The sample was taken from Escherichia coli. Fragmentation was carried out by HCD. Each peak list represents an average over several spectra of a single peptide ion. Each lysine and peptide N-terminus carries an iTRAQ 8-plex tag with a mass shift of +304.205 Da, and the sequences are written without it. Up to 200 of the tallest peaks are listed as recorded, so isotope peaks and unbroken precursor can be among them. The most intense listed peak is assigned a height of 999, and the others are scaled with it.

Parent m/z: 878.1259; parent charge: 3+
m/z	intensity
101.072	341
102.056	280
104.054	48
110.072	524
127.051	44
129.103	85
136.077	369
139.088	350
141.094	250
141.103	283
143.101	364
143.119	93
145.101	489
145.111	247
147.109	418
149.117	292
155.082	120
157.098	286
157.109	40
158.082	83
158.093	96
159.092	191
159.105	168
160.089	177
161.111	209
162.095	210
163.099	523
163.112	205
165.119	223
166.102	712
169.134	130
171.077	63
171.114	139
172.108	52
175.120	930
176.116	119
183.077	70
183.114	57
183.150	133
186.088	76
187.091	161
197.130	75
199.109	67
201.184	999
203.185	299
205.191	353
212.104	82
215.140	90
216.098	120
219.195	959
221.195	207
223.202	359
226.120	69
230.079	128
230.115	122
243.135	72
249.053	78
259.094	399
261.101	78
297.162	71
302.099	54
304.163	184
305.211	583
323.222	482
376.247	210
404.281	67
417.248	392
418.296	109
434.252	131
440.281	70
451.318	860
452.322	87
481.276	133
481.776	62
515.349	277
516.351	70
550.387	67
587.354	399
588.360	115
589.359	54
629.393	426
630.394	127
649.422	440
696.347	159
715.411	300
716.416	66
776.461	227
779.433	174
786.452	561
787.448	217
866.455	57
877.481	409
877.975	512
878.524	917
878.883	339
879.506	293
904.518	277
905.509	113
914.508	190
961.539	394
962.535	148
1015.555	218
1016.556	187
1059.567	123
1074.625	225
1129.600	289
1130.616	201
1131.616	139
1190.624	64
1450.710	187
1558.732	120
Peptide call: PINFQGLGGDEANTQAQGILER
Certainty: secure
Not ruled out: none
Calculated mass: 2631.3559 Da; Matched intensity: 31%
Annotation: 175.120 (y1), 304.163 (y2), 417.248 (y3), 587.354 (y5), 715.411 (y6), 786.452 (y7), 914.508 (y8), 1015.555 (y9), 1129.600 (y10), 1558.732 (y15), 515.349 (b2), 629.393 (b3), 776.461 (b4), 904.518 (b5), 961.539 (b6), 1074.625 (b7), 157.109 (y1-H2O), 158.093 (y1-NH3), 230.079 (internal GGD), 302.099 (internal GDE), 101.072 (imm. Q), 102.056 (imm. E), 305.211 (whole tag), 516.351 (b2 13C), 588.360 (y5 13C), 589.359 (y5 13C2), 630.394 (b3 13C), 716.416 (y6 13C), 787.448 (y7 13C), 905.509 (b5 13C), 962.535 (b6 13C), 1016.556 (y9 13C), 1130.616 (y10 13C), 1131.616 (y10 13C2)